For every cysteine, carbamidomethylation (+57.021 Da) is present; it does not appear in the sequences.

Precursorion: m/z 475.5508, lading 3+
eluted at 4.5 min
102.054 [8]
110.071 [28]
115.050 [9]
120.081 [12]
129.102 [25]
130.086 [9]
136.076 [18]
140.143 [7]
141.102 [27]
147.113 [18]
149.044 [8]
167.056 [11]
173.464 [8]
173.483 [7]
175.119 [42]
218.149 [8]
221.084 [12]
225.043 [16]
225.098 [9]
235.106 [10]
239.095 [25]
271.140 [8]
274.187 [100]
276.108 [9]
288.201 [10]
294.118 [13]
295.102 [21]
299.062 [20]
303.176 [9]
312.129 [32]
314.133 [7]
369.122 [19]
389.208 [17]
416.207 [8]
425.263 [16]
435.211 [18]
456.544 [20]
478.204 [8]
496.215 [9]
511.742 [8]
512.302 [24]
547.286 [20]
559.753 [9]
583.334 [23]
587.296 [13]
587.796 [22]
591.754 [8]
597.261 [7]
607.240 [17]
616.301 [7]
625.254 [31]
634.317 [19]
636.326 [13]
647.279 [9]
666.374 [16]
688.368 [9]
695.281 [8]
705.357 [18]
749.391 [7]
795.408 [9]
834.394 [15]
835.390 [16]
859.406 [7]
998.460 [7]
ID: K[GG]CYEM[Oxidation]ASHLR (0.99)
PTMs: a diglycine remnant of ubiquitin on K1 and oxidation on M5
Monoisotopic mass: 1423.6337 Da
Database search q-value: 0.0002
Taxon: Mus musculus
Observed mass: 1423.631 Da
Peak assignments: 102.054 (immonium E) | 110.071 (immonium H) | 136.076 (immonium Y) | 175.119 (y1) | 288.201 (y2) | 425.263 (y3) | 511.742 (y8++) | 512.302 (y4) | 559.753 (y9-CH4SO++) | 583.334 (y5) | 591.754 (y9++) | 695.281 (b4) | 795.408 (y7-CH4SO) | 859.406 (y7)

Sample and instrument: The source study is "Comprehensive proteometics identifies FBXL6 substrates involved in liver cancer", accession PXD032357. The sample was prepared from Mus musculus. Sample conditions: material: liver tissue; health: hepatocellular carcinoma. For digestion, trypsin was used. Instrument and fragmentation method: Orbitrap Fusion, HCD.